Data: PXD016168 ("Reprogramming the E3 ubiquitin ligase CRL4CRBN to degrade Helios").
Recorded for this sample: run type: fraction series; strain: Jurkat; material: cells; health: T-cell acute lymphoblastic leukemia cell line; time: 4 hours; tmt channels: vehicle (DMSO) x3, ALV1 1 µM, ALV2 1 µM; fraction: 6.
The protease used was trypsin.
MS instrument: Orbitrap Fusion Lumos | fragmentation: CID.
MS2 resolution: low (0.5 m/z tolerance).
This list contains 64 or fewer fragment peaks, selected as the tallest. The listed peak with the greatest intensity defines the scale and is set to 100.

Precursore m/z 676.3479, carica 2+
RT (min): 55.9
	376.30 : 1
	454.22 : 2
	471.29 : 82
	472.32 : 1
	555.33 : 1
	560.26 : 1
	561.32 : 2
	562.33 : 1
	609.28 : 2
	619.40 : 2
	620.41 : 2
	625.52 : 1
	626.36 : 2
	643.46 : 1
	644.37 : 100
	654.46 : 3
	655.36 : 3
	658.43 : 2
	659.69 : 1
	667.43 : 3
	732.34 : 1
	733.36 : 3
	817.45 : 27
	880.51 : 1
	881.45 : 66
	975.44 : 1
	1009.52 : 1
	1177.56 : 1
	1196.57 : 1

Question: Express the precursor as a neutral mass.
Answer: With 1.00728 as the proton mass, (m/z − 1.00728) × 2 = 1350.681 Da.

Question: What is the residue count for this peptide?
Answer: Peptide length = 9 residues.

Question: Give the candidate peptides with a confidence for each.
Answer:
1) (+229.16)-M(+15.99)LEFDPAQR [0.99]

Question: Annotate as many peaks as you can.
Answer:
471.29  y4
881.45  b5
733.36  y6
667.43  prec-H2O(2+)
619.40  b3
454.22  y4-NH3
1177.56  b8

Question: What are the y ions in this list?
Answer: y4 and y6.